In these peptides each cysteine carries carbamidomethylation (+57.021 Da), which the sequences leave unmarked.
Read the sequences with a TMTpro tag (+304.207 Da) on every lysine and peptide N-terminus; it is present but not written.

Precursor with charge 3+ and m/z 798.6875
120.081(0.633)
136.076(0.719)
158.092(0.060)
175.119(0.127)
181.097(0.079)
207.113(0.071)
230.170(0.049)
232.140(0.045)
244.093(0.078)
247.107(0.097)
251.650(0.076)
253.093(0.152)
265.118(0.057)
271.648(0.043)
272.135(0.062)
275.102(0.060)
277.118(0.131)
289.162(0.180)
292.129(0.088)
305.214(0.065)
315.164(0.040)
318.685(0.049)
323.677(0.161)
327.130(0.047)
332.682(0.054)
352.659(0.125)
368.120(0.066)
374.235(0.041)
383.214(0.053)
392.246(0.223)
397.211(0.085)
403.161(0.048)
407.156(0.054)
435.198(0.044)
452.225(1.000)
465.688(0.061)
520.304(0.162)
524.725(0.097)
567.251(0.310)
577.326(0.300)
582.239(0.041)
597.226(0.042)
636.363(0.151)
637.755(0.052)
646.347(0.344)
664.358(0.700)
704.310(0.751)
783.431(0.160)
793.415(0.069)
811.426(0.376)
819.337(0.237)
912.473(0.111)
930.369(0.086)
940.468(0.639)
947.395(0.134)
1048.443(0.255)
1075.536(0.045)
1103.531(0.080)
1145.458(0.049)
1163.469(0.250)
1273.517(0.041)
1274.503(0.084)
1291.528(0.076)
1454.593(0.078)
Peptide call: SQGSFEYQDTQDHDYGGR (very strong)
Modifications: only the fixed ones; Chemical formula: C95[13C]7H145N27[15N]2O38; Theoretical neutral mass: 2393.0481 Da; Mass error: -3.1 ppm; Cleavages seen: 17 of 17; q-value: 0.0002; From protein: RCG25274, isoform CRA_a (Bsn, A6I338); Organism: Rattus norvegicus
Interpreted peaks:
| m/z | ion |
|---|---|
| 175.119 | y1 |
| 232.140 | y2 |
| 289.162 | y3 |
| 452.225 | y4 |
| 567.251 | y5 |
| 704.310 | y6 |
| 352.659 | y6^2+ |
| 819.337 | y7 |
| 947.395 | y8 |
| 1048.443 | y9 |
| 524.725 | y9^2+ |
| 1163.469 | y10 |
| 582.239 | y10^2+ |
| 1291.528 | y11 |
| 1454.593 | y12 |
| 392.246 | b1 |
| 520.304 | b2 |
| 577.326 | b3 |
| 664.358 | b4 |
| 811.426 | b5 |
| 940.468 | b6 |
| 1103.531 | b7 |
| 158.092 | y1-17 |
| 272.135 | y3-17 |
| 435.198 | y4-17 |
| 930.369 | y8-17 |
| 465.688 | y8-17^2+ |
| 1145.458 | y10-18 |
| 1273.517 | y11-18 |
| 1274.503 | y11-17 |
| 637.755 | y11-17^2+ |
| 646.347 | b4-18 |
| 793.415 | b5-18 |
| 636.363 | a4 |
| 783.431 | a5 |
| 912.473 | a6 |
| 1075.536 | a7 |
| 244.093 | int(QD) |
| 253.093 | int(DH) |
| 277.118 | int(FE) |
| 292.129 | int(YQ) |
| 368.120 | int(DHD) |
| 407.156 | int(YQD) |
| 120.081 | imm F |
| 136.076 | imm Y |
| 305.214 | cleaved tag |

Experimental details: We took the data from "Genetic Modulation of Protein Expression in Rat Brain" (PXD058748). Source species: Rattus norvegicus. Conditions of this sample: material: whole brain. Peptides were generated by digestion with trypsin. Data were collected with HCD fragmentation on Orbitrap Fusion.